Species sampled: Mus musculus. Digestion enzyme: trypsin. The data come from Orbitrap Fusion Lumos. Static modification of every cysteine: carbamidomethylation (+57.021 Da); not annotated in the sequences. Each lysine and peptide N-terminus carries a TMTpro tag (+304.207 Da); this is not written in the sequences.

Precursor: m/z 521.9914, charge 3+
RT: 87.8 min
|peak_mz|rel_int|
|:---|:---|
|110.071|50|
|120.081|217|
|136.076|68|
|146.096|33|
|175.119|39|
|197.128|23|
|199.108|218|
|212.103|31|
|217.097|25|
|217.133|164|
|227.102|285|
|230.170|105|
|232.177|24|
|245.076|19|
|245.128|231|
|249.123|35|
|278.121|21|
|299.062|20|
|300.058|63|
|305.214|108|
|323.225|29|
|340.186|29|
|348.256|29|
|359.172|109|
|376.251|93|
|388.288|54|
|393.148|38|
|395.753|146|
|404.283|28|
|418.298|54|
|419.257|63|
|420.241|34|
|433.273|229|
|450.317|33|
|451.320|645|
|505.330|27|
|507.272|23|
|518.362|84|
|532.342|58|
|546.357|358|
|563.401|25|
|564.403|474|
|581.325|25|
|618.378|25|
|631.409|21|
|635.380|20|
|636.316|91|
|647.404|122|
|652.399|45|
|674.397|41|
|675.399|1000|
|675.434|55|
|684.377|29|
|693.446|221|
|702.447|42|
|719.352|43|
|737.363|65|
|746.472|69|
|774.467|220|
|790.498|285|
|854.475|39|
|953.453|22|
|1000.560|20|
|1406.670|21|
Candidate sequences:
  AGIEVPEIK, 99%
Modifications: only the fixed ones
Formula: C59[13C]14H124N12[15N]4O20
Bond coverage: 8 of 8
Protein: Peptidyl-glycine alpha-amidating monooxygenase (Pam, P97467)
Position in protein: 826-834
Taxon: Mus musculus
Marked peaks: 197.128: int(VP), 199.108: int(PE-CO), 227.102: int(PE), 305.214: tag ion, 340.186: int(PEI), 348.256: a1, 376.251: b1, 395.753: y4(2+), 433.273: b2, 451.320: y1, 518.362: a3, 546.357: b3, 564.403: y2, 647.404: a4, 675.399: b4, 675.434: y3-H2O, 693.446: y3, 746.472: a5, 774.467: b5, 790.498: y4, 1000.560: b7